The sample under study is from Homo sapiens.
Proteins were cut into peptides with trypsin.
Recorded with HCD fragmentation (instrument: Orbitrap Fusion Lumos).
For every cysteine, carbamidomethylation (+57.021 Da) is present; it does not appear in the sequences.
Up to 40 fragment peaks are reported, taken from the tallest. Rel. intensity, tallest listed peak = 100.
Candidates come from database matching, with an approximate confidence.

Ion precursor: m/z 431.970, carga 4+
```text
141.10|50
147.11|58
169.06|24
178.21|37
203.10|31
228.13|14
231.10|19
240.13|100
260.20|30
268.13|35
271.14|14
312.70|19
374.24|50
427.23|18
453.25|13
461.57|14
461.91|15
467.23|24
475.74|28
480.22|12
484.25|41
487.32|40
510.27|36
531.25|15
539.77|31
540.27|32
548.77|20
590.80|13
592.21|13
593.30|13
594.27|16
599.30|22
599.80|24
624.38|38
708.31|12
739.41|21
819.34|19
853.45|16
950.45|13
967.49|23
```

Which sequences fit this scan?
{"EGVK[+114.0429]TENNDHINLK": 0.99}

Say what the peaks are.
mz,ion
147.11,y1
260.20,y2
374.24,y3
487.32,y4
624.38,y5
312.70,y5++
739.41,y6
853.45,y7
427.23,y7++
967.49,y8
484.25,y8++
548.77,y9++
599.30,y10++
475.74,y8-NH3++
539.77,y9-H2O++
169.06,b2-H2O
268.13,b3-H2O
510.27,b4-H2O
203.10,int. TE-CO
228.13,int. IN
231.10,int. TE
480.22,int. NDHI
540.27,y9-H2O++ iso1
599.80,y10++ iso1

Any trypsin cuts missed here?
Zero missed sites.